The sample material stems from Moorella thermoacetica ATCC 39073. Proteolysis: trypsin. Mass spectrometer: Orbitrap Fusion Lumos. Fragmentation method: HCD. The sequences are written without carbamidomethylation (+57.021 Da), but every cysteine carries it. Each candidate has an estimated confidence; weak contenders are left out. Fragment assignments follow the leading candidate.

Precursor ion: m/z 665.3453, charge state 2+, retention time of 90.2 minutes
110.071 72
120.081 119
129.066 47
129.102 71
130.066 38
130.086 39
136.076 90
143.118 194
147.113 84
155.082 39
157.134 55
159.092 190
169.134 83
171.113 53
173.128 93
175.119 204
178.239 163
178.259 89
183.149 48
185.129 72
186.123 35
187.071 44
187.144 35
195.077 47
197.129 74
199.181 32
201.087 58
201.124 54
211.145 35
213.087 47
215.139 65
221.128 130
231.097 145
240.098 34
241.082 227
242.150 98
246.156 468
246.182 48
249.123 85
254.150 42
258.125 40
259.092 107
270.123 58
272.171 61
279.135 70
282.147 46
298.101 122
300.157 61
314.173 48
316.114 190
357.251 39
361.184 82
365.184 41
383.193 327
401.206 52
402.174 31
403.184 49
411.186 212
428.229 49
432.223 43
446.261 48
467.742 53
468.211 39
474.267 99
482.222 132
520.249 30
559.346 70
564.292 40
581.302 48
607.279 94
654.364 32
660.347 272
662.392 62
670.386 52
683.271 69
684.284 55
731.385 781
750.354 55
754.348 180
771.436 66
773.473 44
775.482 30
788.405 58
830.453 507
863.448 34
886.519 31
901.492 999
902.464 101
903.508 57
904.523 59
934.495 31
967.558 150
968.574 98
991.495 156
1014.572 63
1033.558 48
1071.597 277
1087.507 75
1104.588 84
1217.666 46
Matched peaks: 175.119 = y1, 246.156 = y2, 361.184 = y3, 474.267 = y4, 660.347 = y5, 731.385 = y6, 830.453 = y7, 901.492 = y8, 1014.572 = y9, 1071.597 = y10, 259.092 = b2, 316.114 = b3, 241.082 = b2-H2O, 298.101 = b3-H2O, 411.186 = b4-H2O, 482.222 = b5-H2O, 231.097 = a2, 143.118 = internal-GI-CO, 157.134 = internal-IA-CO, 171.113 = internal-GI, 185.129 = internal-IA, 187.071 = internal-EG, 242.150 = internal-GIA, 258.125 = internal-AW, 282.147 = internal-EGI-H2O, 300.157 = internal-EGI, 428.229 = internal-AVAW, 159.092 = immonium W
Call: EEGIAVAWLDAR
Certainty: confident, 99%
Could also be: nothing close
PTMs: none; Theoretical neutral mass: 1328.6725 Da; Mass error: +2.7 ppm; Matched intensity: 55%; Cleavages seen: 10 of 11; Observed mass: 1328.676 Da